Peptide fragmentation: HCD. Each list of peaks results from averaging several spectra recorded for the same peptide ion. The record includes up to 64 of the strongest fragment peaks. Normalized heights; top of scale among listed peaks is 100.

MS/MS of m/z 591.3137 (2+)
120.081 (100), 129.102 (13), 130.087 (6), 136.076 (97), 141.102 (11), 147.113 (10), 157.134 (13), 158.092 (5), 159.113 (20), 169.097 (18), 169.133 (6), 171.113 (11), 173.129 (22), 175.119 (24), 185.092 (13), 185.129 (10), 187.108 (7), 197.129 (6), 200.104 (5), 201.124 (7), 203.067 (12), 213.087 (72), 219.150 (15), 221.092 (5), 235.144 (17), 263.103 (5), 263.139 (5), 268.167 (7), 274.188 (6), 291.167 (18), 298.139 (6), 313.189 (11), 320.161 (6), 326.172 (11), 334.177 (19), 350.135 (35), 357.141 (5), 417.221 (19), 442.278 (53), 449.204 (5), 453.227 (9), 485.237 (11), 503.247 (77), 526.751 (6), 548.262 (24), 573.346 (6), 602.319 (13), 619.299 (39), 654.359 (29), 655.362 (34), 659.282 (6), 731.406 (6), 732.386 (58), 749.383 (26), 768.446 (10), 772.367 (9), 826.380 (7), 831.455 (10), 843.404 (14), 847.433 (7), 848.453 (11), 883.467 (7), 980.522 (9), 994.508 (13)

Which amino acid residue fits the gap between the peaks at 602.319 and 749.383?
The interval measures 147.064 and matches phenylalanine (F), residue mass 147.068.

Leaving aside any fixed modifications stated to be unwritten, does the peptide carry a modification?
No reportable modification.

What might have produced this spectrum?
LGYVFVPDGSK [0.99]

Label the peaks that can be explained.
120.081  imm. F
136.076  imm. Y
503.247  y5
749.383  y7
334.177  b3
291.167  y3
602.319  y6
129.102  y1-18
485.237  y5-18
848.453  y8
171.113  b2
147.113  y1
130.087  y1-17
320.161  internal GYV
357.141  internal PDGS

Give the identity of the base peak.
The peak at m/z 120.081 is assigned to imm. F, which represents the immonium ion of phenylalanine.

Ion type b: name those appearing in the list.
b2 and b3.